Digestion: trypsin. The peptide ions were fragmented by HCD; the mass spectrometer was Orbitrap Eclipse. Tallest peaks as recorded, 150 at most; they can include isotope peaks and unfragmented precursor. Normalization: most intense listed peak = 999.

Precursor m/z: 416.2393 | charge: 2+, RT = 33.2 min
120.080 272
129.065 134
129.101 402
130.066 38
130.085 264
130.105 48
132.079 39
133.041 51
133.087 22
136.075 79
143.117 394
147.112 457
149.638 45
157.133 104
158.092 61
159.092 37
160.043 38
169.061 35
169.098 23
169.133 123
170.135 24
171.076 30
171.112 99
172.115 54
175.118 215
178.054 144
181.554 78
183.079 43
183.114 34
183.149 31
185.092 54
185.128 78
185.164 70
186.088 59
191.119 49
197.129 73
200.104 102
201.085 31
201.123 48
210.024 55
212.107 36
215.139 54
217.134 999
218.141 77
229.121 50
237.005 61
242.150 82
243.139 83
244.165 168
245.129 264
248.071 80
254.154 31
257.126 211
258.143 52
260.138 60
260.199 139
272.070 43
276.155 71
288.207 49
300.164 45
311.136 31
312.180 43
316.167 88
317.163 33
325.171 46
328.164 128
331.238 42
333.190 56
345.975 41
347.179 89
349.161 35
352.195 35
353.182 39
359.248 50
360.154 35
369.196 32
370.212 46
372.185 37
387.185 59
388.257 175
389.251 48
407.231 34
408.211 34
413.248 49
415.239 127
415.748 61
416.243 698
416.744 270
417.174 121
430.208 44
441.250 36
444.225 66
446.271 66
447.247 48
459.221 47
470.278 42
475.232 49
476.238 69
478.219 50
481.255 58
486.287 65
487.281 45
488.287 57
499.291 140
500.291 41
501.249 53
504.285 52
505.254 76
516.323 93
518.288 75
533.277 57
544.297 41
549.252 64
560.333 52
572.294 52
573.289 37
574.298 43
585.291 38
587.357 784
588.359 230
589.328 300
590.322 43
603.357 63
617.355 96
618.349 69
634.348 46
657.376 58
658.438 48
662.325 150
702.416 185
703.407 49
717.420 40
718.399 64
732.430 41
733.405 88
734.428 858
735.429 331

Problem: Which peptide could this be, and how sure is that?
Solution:
  PFAQGALK (99%)

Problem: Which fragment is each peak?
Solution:
F immonium: 120.080
int. GA: 129.065
y_1-NH3: 130.085
y_1: 147.112
int. AL-CO: 157.133
int. QG-CO: 158.092
int. AL: 185.128
int. QG: 186.088
int. AQ: 200.104
a_2: 217.134
int. GAL: 242.150
b_2: 245.129
int. AQG: 257.126
y_2: 260.199
b_3: 316.167
int. AQGA: 328.164
y_3: 331.238
int. QGAL: 370.212
y_4: 388.257
precursor-H2O(2+): 407.231
precursor(2+): 416.243
precursor(2+)+i: 416.744
b_4: 444.225
y_5-NH3: 499.291
y_5-NH3+i: 500.291
b_5: 501.249
y_5: 516.323
b_6: 572.294
y_6: 587.357
y_6+i: 588.359
y_7: 734.428
y_7+i: 735.429

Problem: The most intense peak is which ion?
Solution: m/z 217.134 is due to a_2, that is, the first 2 residues (PF), charge 1+, minus CO.

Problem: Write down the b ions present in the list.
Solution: b2, b3, b4, b5 and b6.